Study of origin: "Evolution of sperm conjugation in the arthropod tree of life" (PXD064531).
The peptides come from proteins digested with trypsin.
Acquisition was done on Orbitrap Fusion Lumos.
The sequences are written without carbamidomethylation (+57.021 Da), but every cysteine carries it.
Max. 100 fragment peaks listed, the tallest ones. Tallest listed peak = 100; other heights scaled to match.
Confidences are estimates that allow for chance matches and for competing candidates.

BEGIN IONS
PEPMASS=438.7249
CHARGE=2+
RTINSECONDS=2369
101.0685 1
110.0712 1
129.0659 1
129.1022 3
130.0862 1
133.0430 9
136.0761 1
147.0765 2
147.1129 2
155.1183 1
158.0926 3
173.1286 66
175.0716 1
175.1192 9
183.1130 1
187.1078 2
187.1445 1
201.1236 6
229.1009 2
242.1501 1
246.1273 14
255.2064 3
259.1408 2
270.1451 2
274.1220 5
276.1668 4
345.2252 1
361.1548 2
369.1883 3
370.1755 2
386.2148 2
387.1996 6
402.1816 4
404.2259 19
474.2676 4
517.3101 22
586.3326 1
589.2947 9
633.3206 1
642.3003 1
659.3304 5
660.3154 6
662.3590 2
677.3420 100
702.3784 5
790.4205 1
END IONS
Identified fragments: 175.1192: y1 | 345.2252: y3 | 474.2676: y4 | 589.2947: y5 | 702.3784: y6 | 175.0716: b2 | 158.0926: y1-NH3 | 270.1451: b3-H2O | 147.0765: a2
Proposed peptides:
* SSLDEVAR [90%]
Mods: none | Theoretical neutral mass: 875.4349 Da | Explained intensity: 11% | Bond coverage: 5 of 7 | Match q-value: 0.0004 | Measured neutral mass: 875.435 Da | Order taken from the database: V6-A7